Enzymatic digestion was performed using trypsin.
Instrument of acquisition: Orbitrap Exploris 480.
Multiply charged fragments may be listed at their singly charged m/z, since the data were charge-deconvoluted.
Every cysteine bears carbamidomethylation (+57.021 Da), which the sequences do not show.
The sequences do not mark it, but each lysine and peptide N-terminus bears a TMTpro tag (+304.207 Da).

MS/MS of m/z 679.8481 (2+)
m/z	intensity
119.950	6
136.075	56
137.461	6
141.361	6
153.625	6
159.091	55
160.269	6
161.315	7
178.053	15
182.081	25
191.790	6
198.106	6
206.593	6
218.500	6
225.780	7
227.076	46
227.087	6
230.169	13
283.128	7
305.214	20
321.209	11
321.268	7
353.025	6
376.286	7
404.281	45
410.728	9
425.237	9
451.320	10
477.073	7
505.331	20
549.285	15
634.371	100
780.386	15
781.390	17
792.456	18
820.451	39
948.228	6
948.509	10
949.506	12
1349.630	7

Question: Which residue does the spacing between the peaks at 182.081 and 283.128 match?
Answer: The gap is 101.047, which matches threonine (T), residue mass 101.048.

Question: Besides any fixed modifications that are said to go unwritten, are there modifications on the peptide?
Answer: The answer is no.

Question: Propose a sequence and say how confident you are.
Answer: VTEWQQTY
How sure: secure, 99%

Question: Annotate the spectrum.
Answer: immonium Y 136.075 | immonium W 159.091 | y_1 182.081 | y_2 283.128 | cleaved tag 305.214 | a_1 376.286 | b_1 404.281 | b_2 505.331 | b_3 634.371 | a_4 792.456 | b_4 820.451 | b_5 948.509

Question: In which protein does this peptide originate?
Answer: Junction plakoglobin (Jup, Q6P0K8), residues 13 to 20.

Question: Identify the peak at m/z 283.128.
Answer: Peak m/z 283.128 -> y_2: the last 2 residues (TY), charge 1+.